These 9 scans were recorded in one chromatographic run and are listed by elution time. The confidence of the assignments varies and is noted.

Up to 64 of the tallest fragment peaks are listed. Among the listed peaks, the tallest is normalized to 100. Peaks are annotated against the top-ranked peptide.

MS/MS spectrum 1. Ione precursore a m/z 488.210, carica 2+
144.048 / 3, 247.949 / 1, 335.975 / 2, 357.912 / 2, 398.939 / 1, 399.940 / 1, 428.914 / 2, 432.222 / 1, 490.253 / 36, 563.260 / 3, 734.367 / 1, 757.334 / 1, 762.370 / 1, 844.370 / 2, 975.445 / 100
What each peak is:
ion	m/z
y4+	432.222
y5+ +M	563.260
y7+ +GH	757.334
y8+ +S	844.370
Likeliest peptide: MSGHMGAER 0.90

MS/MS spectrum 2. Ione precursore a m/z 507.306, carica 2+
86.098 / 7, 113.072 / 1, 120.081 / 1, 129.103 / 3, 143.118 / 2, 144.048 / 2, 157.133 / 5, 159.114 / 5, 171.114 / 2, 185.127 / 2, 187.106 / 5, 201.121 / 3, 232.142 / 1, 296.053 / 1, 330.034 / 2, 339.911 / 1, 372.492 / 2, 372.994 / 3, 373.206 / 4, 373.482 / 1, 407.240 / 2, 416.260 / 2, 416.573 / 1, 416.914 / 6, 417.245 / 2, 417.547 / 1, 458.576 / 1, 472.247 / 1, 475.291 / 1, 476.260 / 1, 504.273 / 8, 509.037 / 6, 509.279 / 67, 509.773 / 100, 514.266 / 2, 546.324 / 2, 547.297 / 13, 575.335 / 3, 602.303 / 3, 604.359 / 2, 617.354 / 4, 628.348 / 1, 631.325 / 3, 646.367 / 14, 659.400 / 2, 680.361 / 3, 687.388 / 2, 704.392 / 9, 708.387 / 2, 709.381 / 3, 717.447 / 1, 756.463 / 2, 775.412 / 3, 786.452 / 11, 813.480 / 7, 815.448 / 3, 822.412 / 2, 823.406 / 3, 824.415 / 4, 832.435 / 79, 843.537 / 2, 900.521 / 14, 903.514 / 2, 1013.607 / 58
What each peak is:
ion	m/z
y5+	475.291
y6+ +A	546.324
y7+ +L	659.400
y8+ +P	756.463
y9+ +G	813.480
y9++	407.240
y10+ +S	900.521
b2+ +IS	201.121
y1-H2O+	129.103
L/I immonium	86.098
Likeliest peptide: ISGPLASVAAK 0.90

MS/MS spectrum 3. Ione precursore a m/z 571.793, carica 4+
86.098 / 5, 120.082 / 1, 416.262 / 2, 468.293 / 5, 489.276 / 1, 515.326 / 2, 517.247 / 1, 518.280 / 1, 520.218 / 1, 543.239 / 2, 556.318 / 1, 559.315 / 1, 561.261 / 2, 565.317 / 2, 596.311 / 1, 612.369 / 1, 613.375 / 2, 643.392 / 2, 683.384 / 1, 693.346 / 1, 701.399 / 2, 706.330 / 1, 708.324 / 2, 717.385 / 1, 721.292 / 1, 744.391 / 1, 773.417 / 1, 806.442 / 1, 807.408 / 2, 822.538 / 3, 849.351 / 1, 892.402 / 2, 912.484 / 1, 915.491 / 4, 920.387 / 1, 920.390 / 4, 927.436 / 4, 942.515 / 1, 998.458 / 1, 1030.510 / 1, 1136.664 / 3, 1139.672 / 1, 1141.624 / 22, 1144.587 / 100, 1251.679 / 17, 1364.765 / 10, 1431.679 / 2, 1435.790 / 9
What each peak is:
ion	m/z
y7+	822.538
y10+ +AQD	1136.664
y11+ +D	1251.679
y12+ +L	1364.765
y13+ +A	1435.790
b5+	561.261
b6+ +C[Carbamidomethyl]	721.292
b7+ +Q	849.351
b8+ +A	920.390
b9++ +L	517.247
y14-H2O++	773.417
L/I immonium	86.098
Likeliest peptide: TTRSDC[Carbamidomethyl]QALDAQDPLAPLRR 0.90

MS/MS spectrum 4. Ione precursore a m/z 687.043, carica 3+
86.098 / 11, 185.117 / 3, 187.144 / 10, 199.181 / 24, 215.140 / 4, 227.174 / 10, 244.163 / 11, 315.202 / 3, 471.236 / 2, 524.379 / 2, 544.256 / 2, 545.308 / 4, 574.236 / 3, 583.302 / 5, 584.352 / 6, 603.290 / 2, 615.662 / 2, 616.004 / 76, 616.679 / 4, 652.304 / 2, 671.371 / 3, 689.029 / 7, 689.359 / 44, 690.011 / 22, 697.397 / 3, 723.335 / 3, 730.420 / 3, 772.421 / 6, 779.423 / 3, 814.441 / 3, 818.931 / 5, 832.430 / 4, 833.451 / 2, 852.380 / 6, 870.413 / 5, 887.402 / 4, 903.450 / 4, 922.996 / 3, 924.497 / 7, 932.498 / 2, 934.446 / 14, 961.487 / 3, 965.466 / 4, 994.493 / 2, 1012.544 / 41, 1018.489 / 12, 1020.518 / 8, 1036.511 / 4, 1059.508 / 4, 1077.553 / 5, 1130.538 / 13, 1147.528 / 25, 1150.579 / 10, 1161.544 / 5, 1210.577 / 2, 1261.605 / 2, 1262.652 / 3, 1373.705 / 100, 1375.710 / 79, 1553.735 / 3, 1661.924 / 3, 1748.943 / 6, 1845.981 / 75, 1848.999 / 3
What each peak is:
ion	m/z
y5+	584.352
y7+ +TE	814.441
y9+ +PT	1012.544
y17++	922.996
b2+ +TI	215.140
b8-H2O+	779.423
a2+	187.144
L/I immonium	86.098
Likeliest peptide: TIPSEGLVIHPTTEPALQR 0.60

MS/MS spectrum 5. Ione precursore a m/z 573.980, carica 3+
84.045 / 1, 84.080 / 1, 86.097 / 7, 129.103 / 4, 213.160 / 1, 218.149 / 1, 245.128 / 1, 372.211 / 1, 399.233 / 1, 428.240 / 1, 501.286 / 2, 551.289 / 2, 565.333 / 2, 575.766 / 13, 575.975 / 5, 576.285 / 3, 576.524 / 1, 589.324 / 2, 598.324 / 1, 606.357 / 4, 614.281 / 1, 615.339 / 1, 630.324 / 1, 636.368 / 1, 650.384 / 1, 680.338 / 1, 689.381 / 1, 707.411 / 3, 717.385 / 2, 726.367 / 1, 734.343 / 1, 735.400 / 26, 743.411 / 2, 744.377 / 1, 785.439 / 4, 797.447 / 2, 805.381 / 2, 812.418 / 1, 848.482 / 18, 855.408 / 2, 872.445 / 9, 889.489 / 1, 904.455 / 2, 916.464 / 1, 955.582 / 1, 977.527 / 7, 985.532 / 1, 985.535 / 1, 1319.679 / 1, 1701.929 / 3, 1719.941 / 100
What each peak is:
ion	m/z
y2+ +AK	218.149
y5+ +QFL	606.357
y6+ +E	735.400
y7+ +I	848.482
y8+ +E	977.527
b6+	615.339
b7+ +Q	743.411
b8+ +E	872.445
b9+ +I	985.532
y1-H2O+	129.103
y5-NH3+	589.324
y6-H2O+	717.385
y12-H2O++	680.338
b6-NH3+	598.324
b7-NH3+	726.367
b8-NH3+	855.408
E-H2O immonium	84.045
K-NH3 immonium	84.080
L/I immonium	86.097
Likeliest peptide: LKTASNQEIEQFLAK 0.90

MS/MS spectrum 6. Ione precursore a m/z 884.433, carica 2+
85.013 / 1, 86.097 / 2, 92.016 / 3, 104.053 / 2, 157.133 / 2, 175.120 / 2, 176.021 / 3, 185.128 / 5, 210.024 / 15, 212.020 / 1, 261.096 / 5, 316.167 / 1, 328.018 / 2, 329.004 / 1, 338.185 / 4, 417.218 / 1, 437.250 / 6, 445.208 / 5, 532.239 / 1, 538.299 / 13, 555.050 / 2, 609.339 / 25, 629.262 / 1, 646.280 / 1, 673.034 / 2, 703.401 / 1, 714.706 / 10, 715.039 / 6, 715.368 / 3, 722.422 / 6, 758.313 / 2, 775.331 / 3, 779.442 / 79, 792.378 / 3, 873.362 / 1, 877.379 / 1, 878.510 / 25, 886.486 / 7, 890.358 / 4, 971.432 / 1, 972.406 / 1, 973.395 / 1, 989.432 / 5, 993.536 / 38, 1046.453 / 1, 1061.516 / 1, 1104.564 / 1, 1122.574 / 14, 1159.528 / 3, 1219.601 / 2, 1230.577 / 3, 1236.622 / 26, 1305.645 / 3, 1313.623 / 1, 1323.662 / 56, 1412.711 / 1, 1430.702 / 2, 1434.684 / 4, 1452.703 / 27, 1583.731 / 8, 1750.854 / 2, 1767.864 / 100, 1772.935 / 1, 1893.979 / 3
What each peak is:
ion	m/z
y1+ +R	175.120
y2+ +Y	338.185
y3+ +V	437.250
y4+ +T	538.299
y5+ +A	609.339
y6+ +L	722.422
y7+ +G	779.442
y8+ +V	878.510
y9+ +D	993.536
y10+ +E	1122.574
y11+ +N	1236.622
y12+ +S	1323.662
y13+ +E	1452.703
y14+ +M	1583.731
y14++	792.378
b2+ +AL	185.128
b3+ +M	316.167
b4+ +E	445.208
b5+ +S	532.239
b6+ +N	646.280
b7+ +E	775.331
b8+ +D	890.358
b9+ +V	989.432
b10+ +G	1046.453
b11+ +L	1159.528
b12+ +A	1230.577
b14+ +TV	1430.702
y10-H2O+	1104.564
y11-NH3+	1219.601
y12-H2O+	1305.645
y13-H2O+	1434.684
b6-NH3+	629.262
b7-NH3+	758.313
b9-H2O+	971.432
b9-NH3+	972.406
b13-H2O+	1313.623
a2+	157.133
a4+	417.218
prec+	1767.864
L/I immonium	86.097
M immonium	104.053
Likeliest peptide: ALMESNEDVGLATVYR 0.99

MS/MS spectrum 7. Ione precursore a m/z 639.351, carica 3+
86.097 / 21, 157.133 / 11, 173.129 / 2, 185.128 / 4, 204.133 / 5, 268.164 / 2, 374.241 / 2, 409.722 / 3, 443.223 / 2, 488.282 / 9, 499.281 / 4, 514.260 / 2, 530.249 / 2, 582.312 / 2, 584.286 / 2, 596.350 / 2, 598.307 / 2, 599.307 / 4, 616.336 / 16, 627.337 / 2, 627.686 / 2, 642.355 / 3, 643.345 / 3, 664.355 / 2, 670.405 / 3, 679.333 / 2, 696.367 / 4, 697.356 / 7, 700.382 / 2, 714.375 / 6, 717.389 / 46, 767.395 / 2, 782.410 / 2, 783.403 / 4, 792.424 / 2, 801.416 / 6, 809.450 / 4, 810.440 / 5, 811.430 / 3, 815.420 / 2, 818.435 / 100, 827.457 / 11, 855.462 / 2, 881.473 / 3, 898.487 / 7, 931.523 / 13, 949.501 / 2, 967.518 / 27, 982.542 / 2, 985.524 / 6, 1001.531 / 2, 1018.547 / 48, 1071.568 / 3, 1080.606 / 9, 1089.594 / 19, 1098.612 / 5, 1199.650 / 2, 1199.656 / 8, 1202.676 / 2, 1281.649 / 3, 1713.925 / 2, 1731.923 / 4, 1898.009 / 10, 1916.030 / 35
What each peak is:
ion	m/z
y2+ +GK	204.133
y4+ +GL	374.241
y5+ +N	488.282
y6+ +Q	616.336
y7+ +T	717.389
y8+ +T	818.435
y8++	409.722
y9+ +I	931.523
y10+ +S	1018.547
y11+ +A	1089.594
y12+ +I	1202.676
y17+	1731.923
b2+ +AL	185.128
b5+ +TVN	499.281
b7+ +TN	714.375
b8+ +I	827.457
b9+ +A	898.487
b10+ +S	985.524
b11+ +I	1098.612
b12+ +T	1199.656
y6-NH3+	599.307
y8-NH3+	801.416
y10-NH3+	1001.531
y11-H2O+	1071.568
y14-H2O++	700.382
y17-H2O+	1713.925
b3-H2O+	268.164
b7-H2O+	696.367
b7-NH3+	697.356
b8-H2O+	809.450
b8-NH3+	810.440
b9-NH3+	881.473
b10-H2O+	967.518
b11-H2O+	1080.606
a2+	157.133
prec+	1916.030
int(NTNI)	443.223
L/I immonium	86.097
Likeliest peptide: ALTVNTNIASITTQNGLGK 0.99

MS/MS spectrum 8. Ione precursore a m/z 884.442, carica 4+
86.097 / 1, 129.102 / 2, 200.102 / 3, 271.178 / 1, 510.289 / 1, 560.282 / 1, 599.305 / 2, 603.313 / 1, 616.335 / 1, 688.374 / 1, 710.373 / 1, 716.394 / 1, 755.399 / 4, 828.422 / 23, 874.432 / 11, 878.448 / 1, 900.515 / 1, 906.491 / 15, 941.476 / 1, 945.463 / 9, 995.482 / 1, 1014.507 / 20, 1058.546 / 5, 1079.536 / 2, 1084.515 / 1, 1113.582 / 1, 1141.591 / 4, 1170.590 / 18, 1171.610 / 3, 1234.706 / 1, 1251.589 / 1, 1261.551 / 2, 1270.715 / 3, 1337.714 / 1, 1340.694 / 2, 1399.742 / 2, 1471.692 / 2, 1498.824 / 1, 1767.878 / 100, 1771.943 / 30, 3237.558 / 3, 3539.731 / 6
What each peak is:
ion	m/z
y4+	510.289
y6+ +AE	710.373
y8+ +PV	906.491
y11+ +SLK	1234.706
y29+++	1079.536
b3+ +GAA	200.102
y1-H2O+	129.102
prec++	1767.878
L/I immonium	86.097
Likeliest peptide: GAAVMVC[Carbamidomethyl]SHLGRPTEGEFSAENSLKPVAEYLSK 0.60

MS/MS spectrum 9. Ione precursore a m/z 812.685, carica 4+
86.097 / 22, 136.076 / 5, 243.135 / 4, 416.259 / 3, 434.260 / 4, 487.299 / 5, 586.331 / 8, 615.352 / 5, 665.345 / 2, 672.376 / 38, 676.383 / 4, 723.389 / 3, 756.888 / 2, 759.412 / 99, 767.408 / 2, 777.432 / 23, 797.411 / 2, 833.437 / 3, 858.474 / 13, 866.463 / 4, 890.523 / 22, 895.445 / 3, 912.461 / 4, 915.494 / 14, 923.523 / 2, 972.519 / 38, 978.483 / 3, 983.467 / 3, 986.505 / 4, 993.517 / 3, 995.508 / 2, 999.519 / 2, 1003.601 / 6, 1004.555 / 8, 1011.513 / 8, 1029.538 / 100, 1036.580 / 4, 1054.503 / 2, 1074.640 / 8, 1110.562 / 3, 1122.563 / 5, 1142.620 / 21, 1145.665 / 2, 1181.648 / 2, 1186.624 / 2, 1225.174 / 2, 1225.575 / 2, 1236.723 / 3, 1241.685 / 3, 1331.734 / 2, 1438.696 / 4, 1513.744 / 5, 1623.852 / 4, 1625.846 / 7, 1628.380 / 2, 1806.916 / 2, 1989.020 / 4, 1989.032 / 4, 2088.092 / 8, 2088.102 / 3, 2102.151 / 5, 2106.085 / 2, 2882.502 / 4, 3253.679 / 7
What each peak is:
ion	m/z
y4+	416.259
y5+ +A	487.299
y6+ +Q	615.352
y7+ +G	672.376
y8+ +S	759.412
y9+ +V	858.474
y10+ +G	915.494
y11+ +G	972.519
y12+ +G	1029.538
y13+ +I	1142.620
y14+ +V	1241.685
b8+	912.461
b15+	1806.916
b18+ +VTV	2106.085
b6-NH3+	665.345
b8-NH3+	895.445
b9-H2O+	993.517
b10-H2O+	1122.563
b13-NH3+	1513.744
b14-H2O+	1625.846
b17-H2O+	1989.020
b17-NH3++	995.508
b18-H2O+	2088.092
b22-H2O++	1186.624
L/I immonium	86.097
Y immonium	136.076
Likeliest peptide: QPLELTETVEKFDIYVTVIGGGVSGQAGAIR 0.90

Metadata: Sample species: Pseudomonas fluorescens. The digestion used trypsin. The instrument in this experiment was TripleTOF 6600.